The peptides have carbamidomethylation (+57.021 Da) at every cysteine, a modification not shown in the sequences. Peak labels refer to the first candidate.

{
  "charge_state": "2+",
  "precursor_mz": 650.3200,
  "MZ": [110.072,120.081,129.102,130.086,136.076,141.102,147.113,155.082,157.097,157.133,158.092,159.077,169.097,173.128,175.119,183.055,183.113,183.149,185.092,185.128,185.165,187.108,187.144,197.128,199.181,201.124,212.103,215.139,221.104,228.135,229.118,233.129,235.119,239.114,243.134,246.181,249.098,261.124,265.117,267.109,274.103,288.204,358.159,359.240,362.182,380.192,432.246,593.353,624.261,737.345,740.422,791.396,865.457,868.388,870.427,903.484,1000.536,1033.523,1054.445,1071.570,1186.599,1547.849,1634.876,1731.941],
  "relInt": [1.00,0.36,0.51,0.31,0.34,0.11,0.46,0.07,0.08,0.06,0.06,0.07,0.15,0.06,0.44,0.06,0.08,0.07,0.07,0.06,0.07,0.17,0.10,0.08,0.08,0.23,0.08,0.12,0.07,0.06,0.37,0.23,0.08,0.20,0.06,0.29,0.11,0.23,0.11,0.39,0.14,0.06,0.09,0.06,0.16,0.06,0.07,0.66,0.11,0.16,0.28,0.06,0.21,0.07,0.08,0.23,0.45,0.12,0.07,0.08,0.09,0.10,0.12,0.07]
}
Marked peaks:
147.113 → y1
246.181 → y2
432.246 → y4
791.396 → y7
1033.523 → y9
267.109 → b2
380.192 → b3
624.261 → b5
737.345 → b6
868.388 → b7
1054.445 → b9
129.102 → y1-H2O
130.086 → y1-NH3
249.098 → b2-H2O
362.182 → b3-H2O
239.114 → a2
358.159 → internal-LED
110.072 → imm H
Top candidate: HELEDLMADVK, highly likely, 90%
Mods: none
Formula: C55H90N14O20S
Precursor error: +6.0 ppm
Explained intensity: 38%
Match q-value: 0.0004

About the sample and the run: The study covers Spodoptera frugiperda and Trichoplusia ni. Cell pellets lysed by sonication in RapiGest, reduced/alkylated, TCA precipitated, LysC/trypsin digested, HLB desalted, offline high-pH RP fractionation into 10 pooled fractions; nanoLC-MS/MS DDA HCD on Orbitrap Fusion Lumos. Conditions of this sample: strain: Sf21; material: cells; extract: tryptic peptides, high pH reversed-phase prefractionated; method: MaxQuant Andromeda peak list, HCD FTMS. Proteins were proteolysed with trypsin. Processing: isotope clusters collapsed and converted to charge 1; other peaks left as measured.